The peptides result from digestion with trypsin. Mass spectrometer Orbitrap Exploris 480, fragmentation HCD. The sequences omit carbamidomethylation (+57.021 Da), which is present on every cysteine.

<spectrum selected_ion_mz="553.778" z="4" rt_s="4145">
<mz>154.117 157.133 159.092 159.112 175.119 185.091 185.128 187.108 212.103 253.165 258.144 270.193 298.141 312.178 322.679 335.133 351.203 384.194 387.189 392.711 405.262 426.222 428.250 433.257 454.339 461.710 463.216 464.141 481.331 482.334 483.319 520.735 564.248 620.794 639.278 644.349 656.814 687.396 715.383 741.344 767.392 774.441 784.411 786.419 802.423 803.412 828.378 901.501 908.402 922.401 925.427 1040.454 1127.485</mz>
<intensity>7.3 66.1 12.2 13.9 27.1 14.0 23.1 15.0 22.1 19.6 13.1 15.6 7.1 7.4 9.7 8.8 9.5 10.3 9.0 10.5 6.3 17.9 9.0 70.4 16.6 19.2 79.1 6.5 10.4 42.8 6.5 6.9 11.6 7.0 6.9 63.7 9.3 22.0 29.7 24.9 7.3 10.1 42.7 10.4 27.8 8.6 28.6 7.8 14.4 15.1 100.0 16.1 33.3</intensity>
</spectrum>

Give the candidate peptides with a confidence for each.
RLYPNASVAISDPSWENHR
ID confidence: high
Close rivals: none found

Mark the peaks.
| m/z | ion |
|---|---|
| 925.43 | y7+ |
| 463.22 | y7++ |
| 433.26 | b3+ |
| 157.13 | internal AI-CO |
| 644.35 | b5+ |
| 784.41 | b7-H2O+ |
| 1127.49 | y9+ |
| 715.38 | b6+ |
| 828.38 | y6+ |
| 802.42 | b7+ |
| 175.12 | y1+ |
| 741.34 | y5+ |
| 185.13 | internal AI |
| 212.10 | internal PN |
| 687.40 | a6+ |
| 253.17 | b2-NH3+ |
| 426.22 | y3+ |
| 1040.45 | y8+ |
| 270.19 | b2+ |
| 187.11 | internal SV |
| 908.40 | y7-NH3+ |
| 185.09 | internal PS |
| 159.11 | internal SV-CO |
| 258.14 | internal ASV |
| 159.09 | W immonium |
| 564.25 | y9++ |
| 392.71 | b7-H2O++ |
| 322.68 | b5++ |
| 387.19 | internal AISD |
| 901.50 | b8+ |
| 312.18 | y2+ |
| 620.79 | y10++ |
| 520.74 | y8++ |
| 405.26 | a3+ |

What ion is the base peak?
You are looking at y7+ at m/z 925.427, which corresponds to the last 7 residues (PSWENHR), charge 1+.

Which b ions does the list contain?
b2, b3, b5, b6, b7 and b8.